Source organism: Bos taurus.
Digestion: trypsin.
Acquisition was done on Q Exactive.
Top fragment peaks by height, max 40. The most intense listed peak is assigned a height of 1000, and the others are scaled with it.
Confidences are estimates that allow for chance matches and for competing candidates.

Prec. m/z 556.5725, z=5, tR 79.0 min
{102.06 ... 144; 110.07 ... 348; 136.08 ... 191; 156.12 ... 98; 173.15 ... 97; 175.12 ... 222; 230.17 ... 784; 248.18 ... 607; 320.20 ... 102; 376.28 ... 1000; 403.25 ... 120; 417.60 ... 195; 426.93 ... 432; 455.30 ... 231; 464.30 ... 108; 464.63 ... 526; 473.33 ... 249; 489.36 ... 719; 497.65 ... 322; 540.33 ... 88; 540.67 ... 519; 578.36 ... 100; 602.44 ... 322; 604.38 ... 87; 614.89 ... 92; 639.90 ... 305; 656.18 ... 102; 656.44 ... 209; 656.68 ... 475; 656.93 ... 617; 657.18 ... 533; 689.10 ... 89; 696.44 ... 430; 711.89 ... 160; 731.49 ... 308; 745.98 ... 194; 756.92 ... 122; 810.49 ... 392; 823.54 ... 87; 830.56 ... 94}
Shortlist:
1. [+229.1629]-K[+229.1629]QTALVELLK[+229.1629]HK[+229.1629]PK[+229.1629] 90%
Chemical formula: C115[13C]20H233N26[15N]5O29
Calculated monoisotopic mass: 2777.8233 Da
Error: +1.0 ppm
Intensity explained: 25%
Bond coverage: 4 of 13
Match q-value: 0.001
Protein: Albumin (ALB, P02769)
Species: Bos taurus
Neutral mass: 2777.826 Da
Stretches of unproven order: Q2-E7, L8-K12
Fragment matches: imm(E) = 102.06; imm(H) = 110.07; tag ion = 230.17; y1 = 376.28; y2 = 473.33; b7(2+) = 614.89; y13(3+) = 731.49